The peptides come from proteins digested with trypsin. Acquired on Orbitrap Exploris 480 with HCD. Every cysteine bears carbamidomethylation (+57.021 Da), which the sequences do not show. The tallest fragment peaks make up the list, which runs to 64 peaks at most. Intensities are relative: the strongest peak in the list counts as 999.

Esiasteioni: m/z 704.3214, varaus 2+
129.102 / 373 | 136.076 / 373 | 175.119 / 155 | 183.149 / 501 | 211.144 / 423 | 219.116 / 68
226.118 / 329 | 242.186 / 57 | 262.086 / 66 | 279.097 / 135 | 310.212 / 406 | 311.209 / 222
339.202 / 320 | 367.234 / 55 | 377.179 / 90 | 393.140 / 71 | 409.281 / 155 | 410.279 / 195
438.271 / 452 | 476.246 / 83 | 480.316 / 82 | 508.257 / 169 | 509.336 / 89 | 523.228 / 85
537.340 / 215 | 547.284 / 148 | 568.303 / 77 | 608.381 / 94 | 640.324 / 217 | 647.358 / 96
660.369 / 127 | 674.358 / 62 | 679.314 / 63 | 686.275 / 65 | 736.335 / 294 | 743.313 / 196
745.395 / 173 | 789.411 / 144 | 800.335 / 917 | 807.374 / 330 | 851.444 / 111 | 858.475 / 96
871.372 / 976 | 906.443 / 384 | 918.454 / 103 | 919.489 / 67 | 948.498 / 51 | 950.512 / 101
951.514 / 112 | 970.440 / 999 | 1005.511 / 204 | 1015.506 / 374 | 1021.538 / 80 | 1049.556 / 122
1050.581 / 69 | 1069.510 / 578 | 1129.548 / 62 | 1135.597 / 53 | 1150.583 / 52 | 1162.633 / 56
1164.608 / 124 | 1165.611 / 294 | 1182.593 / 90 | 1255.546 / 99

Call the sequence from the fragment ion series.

Precursor at m/z 704.3214 and 2+, hence neutral mass 1406.628 Da.

y series, C-terminal end first, starting from the mass of water plus a proton (19.018):
y1 175.119: +156.101 = R
y3 377.179: +202.060 = possibly A + M, or D + S
y4 476.246: +99.067 = V
y5 547.284: +71.038 = A
y6 660.369: +113.085 = L/I
y7 789.411: +129.042 = E
y8 918.454: +129.043 = E
y9 1015.506: +97.052 = P
y10 1129.548: +114.042 = N
From the last y ion to the whole peptide (MH+): 278.09 = possibly D + Y, or M + M(+15.99)

b ladder from the N-terminus, baseline proton = 1.007:
b2 279.097: +278.090 = possibly D + Y, or F + M, or M + M(+15.99)
b3 393.140: +114.043 = N

What the steps support is [278.090 Da]NPEELAV[202.060 Da]R; they leave the rest open. I and L are not distinguished.

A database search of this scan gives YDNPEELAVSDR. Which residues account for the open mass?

The gap of 278.090 is YD, calculated 278.090.
The gap of 202.060 is SD, calculated 202.059.
Whole peptide: calculated 1406.631 Da, measured 1406.628.

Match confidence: 99%
Matched peaks: 136.076: Y immonium, 175.119: y1, 279.097: b2, 377.179: y3, 393.140: b3, 476.246: y4, 508.257: y9^2, 547.284: y5, 660.369: y6, 789.411: y7, 918.454: y8, 1015.506: y9, 1129.548: y10
Apparently also in the isolation window: GAPIVVAGGYGM[Oxidation]GSR, 2+, precursor 704.36. Ions: 226.118: b3, 339.202: b4, 438.271: b5, 523.228: y5, 537.340: b6, 608.381: b7, 743.313: y7, 800.335: y8, 871.372: y9, 970.440: y10, 1069.510: y11, 1182.593: y12